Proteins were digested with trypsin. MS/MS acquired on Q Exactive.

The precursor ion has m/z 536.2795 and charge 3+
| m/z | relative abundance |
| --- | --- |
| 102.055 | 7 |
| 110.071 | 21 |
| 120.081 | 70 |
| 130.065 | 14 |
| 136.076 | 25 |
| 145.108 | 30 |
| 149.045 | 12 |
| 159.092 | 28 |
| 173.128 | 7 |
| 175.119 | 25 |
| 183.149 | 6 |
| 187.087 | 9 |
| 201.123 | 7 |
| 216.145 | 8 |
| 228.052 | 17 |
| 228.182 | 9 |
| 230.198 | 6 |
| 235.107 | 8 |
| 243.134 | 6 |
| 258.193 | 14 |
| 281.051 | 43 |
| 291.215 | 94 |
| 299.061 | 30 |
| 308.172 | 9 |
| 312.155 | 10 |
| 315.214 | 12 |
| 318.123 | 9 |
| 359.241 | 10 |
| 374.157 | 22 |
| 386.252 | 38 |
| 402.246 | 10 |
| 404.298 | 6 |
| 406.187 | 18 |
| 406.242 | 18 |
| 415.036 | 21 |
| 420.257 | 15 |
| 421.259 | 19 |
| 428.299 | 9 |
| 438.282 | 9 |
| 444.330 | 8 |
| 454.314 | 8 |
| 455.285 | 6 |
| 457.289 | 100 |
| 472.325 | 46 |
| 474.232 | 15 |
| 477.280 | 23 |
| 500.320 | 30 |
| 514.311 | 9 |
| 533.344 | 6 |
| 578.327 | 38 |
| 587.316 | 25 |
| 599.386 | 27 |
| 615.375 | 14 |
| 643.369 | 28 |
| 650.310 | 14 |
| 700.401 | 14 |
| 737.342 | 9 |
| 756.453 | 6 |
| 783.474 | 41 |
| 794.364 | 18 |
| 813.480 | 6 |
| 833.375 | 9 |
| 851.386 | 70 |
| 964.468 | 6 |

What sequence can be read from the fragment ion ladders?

With a charge of 3+, the precursor at m/z 536.2795 amounts to 1605.817 Da as a neutral molecule.

The y series goes from the C-terminus, and its starting value is water plus a proton (19.018):
y1 175.119: +156.101 = R
y3 406.187: +231.068 = perhaps A + C(+57.02) (order unknown)
y5 650.310: +244.123 = perhaps F + P, or L/I + M (order unknown)
y6 737.342: +87.032 = S
y7 794.364: +57.022 = G
y8 851.386: +57.022 = G
y9 964.468: +113.082 = L/I
MH+ minus the last y ion: 642.36 = a gap (residues unknown)

Stepping through the b ions from the N-terminus, beginning from a proton (1.007):
b1 216.145: +215.138 = A with the terminal +144.10
b2 315.214: +99.069 = V
b3 386.252: +71.038 = A
b4 457.289: +71.037 = A
b5 643.369: +186.080 = W
b6 756.453: +113.084 = L/I
b7 813.480: +57.027 = G

Result: [iTRAQ4plex]-AVAAWLGGS<gap 244.123><gap 231.068>R, incomplete where a mass is shown. L stands for leucine or isoleucine, which have the same mass.

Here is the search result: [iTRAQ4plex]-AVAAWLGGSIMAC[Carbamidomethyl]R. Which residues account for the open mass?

IM accounts for the 244.123 gap (calc. 244.125).
AC[Carbamidomethyl] accounts for the 231.068 gap (calc. 231.068).
Peptide mass: 1605.824 Da (calculated).

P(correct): 0.99
Annotation: {"145.108": "whole tag", "159.092": "immonium W", "175.119": "y1", "216.145": "b1", "315.214": "b2", "318.123": "y2-NH3", "386.252": "b3", "406.187": "y3", "457.289": "b4", "615.375": "a5", "643.369": "b5", "650.310": "y5", "737.342": "y6", "756.453": "b6", "794.364": "y7", "813.480": "b7", "833.375": "y8-H2O", "851.386": "y8", "964.468": "y9"}